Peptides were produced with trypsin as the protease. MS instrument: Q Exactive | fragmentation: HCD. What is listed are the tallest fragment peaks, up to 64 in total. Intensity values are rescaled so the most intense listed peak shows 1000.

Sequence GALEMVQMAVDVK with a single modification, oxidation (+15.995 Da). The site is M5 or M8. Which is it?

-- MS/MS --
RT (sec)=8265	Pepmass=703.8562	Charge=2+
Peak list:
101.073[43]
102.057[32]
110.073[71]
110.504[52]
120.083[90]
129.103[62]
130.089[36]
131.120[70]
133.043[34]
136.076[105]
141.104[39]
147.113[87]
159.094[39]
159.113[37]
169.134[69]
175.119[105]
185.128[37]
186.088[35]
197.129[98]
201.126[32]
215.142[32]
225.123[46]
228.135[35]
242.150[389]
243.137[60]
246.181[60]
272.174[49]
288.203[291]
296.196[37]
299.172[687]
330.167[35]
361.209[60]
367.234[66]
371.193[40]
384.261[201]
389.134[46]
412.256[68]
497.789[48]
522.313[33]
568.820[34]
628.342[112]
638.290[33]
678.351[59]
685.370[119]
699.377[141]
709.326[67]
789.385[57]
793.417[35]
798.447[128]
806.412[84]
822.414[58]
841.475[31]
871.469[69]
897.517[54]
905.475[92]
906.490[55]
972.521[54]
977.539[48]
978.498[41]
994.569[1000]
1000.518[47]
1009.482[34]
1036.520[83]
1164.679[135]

The modification is assigned to M8: GALEMVQM[Oxidation]AVDVK. y6 at 678.351, y7 at 806.412 and y8 at 905.475 will fit M8 but will not fit M5.

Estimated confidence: 0.99
Marked peaks: 101.07 (a2); 129.10 (y1-H2O); 130.09 (y1-NH3); 147.11 (y1); 242.15 (b3); 246.18 (y2); 361.21 (y3); 371.19 (b4); 678.35 (y6); 789.39 (y7-NH3); 806.41 (y7); 841.48 (y8-CH4SO); 905.48 (y8); 972.52 (y9-CH4SO); 1036.52 (y9)
Probable co-eluting peptide: LQGLPVVAGPADIR, charge 2, m/z 703.41; its peaks: 175.12 (y1); 288.20 (y2); 299.17 (b3); 412.26 (b4); 628.34 (y6); 699.38 (y7); 798.45 (y8); 897.52 (y9); 994.57 (y10); 1164.68 (y12)